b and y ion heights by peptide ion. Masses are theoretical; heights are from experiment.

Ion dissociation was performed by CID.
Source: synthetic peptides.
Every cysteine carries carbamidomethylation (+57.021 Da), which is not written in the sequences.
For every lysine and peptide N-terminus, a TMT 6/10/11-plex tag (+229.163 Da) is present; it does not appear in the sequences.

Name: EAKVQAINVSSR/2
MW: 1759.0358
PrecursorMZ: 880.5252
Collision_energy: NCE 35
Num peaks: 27
349.183 4 y3
359.213 10 b1
430.250 6 b2
448.251 5 y4
543.340 27 b6^2
562.294 11 y5
599.882 16 b7^2
656.903 84 b8^2
665.904 8 y10^2
675.378 10 y6
701.422 100 y11^2
706.437 33 b9^2
746.416 18 y7
749.953 18 b10^2
787.508 39 b3
793.469 16 b11^2
886.576 11 b4
973.543 31 y9
1014.635 23 b5
1085.672 19 b6
1198.756 17 b7
1312.799 11 b8
1330.800 9 y10
1401.838 17 y11
1411.867 8 b9
1498.899 3 b10
1585.931 13 b11

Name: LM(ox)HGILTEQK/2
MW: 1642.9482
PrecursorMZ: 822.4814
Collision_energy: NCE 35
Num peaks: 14
343.254 50 b1
376.276 25 y1
490.290 25 b2
504.334 75 y2
627.349 25 b3
633.377 25 y3
734.425 75 y4
797.454 50 b5
847.509 75 y5
910.538 25 b6
1017.614 100 y7
1140.628 50 b8
1154.673 75 y8
1301.708 25 y9

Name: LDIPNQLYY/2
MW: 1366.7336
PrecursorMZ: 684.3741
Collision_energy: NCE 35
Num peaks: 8
345.145 44 y2
458.281 6 b2
571.365 50 b3
586.287 6 y4
668.418 6 b4
797.383 19 y6
910.520 31 b6
1023.604 100 b7

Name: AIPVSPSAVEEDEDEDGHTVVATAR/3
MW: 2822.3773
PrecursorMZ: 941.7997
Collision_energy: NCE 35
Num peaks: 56
301.207 17 b1
347.204 10 y3
359.216 3 y7^2
414.291 48 b2
418.241 35 y4
427.746 3 y8^2
456.257 11 y9^2
511.344 3 b3
513.770 8 y10^2
517.309 49 y5
578.291 11 y11^2
610.413 33 b4
616.378 33 y6
635.805 11 y12^2
697.445 51 b5
700.326 21 y13^2
717.425 59 y7
757.840 13 y14^2
794.497 11 b6
822.361 17 y15^2
854.484 14 y8
881.529 25 b7
886.882 35 y16^2
911.506 73 y9
952.567 17 b8
971.935 8 y18^2
1015.451 3 y19^2
1026.533 29 y10
1051.635 25 b9
1053.987 24 b18^2
1063.977 24 y20^2
1104.511 41 b19^2
1107.493 21 y21^2
1154.045 29 b20^2
1155.575 16 y11
1157.027 8 y22^2
1180.677 21 b10
1203.579 68 b21^2
1205.554 100 y23^2
1239.098 16 b22^2
1262.096 17 y24^2
1270.602 25 y12
1289.622 8 b23^2
1309.720 14 b11
1325.140 14 b24^2
1399.645 11 y13
1424.747 21 b12
1514.672 17 y14
1553.790 10 b13
1643.714 6 y15
1668.817 16 b14
1772.757 10 y16
1797.859 8 b15
1871.825 3 y17
1912.886 14 b16
1969.908 6 b17

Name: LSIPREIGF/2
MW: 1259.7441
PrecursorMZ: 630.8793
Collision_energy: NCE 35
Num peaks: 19
223.108 9 y2
336.192 2 y3
343.254 36 b1
398.766 41 b5^2
430.286 41 b2
463.287 44 b6^2
465.234 2 y4
519.829 31 b7^2
543.370 93 b3
548.340 29 b8^2
621.336 3 y5
640.423 3 b4
718.388 56 y6
796.524 3 b5
831.472 22 y7
918.504 100 y8
925.567 1 b6
1038.651 3 b7
1095.672 2 b8

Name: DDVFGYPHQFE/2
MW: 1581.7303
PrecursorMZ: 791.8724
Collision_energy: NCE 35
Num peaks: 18
345.197 11 b1
423.187 3 y3
460.224 9 b2
559.292 5 b3
560.246 6 y4
580.782 24 b8^2
644.812 100 b9^2
657.299 39 y5
706.361 8 b4
718.346 64 b10^2
763.382 17 b5
877.384 5 y7
926.446 86 b6
1023.498 5 b7
1024.452 4 y8
1123.521 3 y9
1160.557 16 b8
1238.548 2 y10

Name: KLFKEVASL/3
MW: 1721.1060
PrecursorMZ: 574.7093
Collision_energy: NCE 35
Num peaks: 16
219.134 10 y2
294.218 35 b1^2
350.760 40 b2^2
424.294 30 b3^2
518.282 5 y5
568.350 75 y8^2
587.428 10 b1
602.923 25 b4^2
667.444 85 b5^2
716.978 55 b6^2
752.497 100 b7^2
796.013 35 b8^2
847.581 5 b3
875.540 25 y6
1022.608 20 y7
1135.692 15 y8

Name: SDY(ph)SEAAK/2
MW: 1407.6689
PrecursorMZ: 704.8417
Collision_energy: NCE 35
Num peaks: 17
317.202 20 b1
324.200 1 y4^2
376.276 91 y1
432.229 100 b2
447.313 52 y2
489.231 2 y6^2
518.350 84 y3
546.744 2 y7^2
647.393 79 y4
675.259 32 b3
734.425 29 y5
762.291 10 b4
891.333 67 b5
962.371 49 b6
977.454 90 y6
1033.408 67 b7
1092.481 22 y7

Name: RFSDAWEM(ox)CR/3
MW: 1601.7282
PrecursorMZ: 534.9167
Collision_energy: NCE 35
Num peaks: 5
368.203 100 b4^2
482.185 12 y3
561.282 24 b7^2
611.228 6 y4
868.344 18 y6

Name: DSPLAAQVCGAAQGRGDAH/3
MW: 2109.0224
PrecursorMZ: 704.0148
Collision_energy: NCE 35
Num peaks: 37
227.114 5 y2
306.646 1 y6^2
345.197 7 b1
370.675 1 y7^2
399.162 1 y4
406.194 2 y8^2
432.229 4 b2
441.712 2 y9^2
470.223 3 y10^2
529.282 1 b3
550.239 10 y11^2
555.263 3 y5
599.773 8 y12^2
612.285 13 y6
642.366 26 b4
663.802 6 y13^2
713.403 26 b5
734.839 1 y15^2
740.343 6 y7
784.440 17 b6
791.381 1 y16^2
811.381 15 y8
839.908 3 y17^2
856.441 7 b15^2
882.418 6 y9
883.424 8 y18^2
884.952 5 b16^2
912.499 20 b7
939.439 19 y10
942.465 100 b17^2
977.984 83 b18^2
1011.567 11 b8
1099.470 22 y11
1171.598 3 b9
1198.538 6 y12
1228.619 2 b10
1299.656 1 b11

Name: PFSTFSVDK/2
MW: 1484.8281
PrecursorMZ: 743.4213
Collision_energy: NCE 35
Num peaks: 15
376.276 70 y1
474.291 15 b2
491.303 14 y2
561.323 15 b3
590.371 9 y3
662.371 15 b4
677.403 24 y4
809.440 15 b5
824.472 26 y5
896.472 15 b6
925.519 22 y6
995.540 9 b7
1012.551 25 y7
1110.567 100 b8
1159.620 8 y8